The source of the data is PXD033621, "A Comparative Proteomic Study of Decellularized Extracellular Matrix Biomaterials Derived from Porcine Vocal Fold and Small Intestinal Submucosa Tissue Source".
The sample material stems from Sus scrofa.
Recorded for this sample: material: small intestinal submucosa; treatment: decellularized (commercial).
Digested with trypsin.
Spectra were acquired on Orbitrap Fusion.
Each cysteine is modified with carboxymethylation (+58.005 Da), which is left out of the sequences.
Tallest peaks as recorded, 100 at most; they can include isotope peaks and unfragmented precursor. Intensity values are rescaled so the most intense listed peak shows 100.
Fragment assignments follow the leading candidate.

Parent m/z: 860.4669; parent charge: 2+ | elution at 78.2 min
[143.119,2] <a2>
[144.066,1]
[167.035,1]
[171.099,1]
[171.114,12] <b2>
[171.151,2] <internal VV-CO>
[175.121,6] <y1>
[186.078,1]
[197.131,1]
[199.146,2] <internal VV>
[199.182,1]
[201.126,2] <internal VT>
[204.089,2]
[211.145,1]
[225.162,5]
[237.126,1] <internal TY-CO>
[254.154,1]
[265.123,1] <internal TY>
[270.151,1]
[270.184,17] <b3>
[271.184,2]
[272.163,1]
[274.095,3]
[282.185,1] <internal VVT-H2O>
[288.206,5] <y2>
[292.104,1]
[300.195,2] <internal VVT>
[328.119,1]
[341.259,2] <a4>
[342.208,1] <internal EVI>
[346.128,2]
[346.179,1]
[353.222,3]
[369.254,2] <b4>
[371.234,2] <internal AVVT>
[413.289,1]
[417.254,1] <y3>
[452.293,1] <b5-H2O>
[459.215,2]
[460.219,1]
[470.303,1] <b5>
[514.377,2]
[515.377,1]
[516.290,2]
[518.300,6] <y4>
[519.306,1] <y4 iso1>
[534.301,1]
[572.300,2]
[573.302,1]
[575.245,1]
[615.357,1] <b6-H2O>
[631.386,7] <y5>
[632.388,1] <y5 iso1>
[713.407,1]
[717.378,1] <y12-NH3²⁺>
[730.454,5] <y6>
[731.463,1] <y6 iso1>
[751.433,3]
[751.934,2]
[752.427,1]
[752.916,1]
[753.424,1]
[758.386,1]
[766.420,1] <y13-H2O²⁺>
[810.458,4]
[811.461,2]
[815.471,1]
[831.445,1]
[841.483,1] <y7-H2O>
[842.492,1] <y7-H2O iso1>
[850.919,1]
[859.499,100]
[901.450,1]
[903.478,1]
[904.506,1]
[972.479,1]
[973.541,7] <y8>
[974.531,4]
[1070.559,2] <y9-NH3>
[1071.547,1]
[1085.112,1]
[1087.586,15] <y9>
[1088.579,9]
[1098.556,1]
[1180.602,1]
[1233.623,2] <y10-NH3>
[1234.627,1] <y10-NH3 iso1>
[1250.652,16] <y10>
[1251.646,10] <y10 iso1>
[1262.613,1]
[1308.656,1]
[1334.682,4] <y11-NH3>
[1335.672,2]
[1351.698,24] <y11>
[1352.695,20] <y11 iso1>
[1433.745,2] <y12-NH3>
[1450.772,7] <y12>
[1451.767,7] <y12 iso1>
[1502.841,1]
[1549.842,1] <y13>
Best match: VAVVTYNNEVITEIR (0.99)
PTMs: none
Formula: C76H126N20O25
Mass error: -0.6 ppm
Share of listed intensity explained: 53%
Cleavages seen: 12 of 14
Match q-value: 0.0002
Measured neutral mass: 1718.919 Da
Stretches of unproven order: V1-A2, N8-E9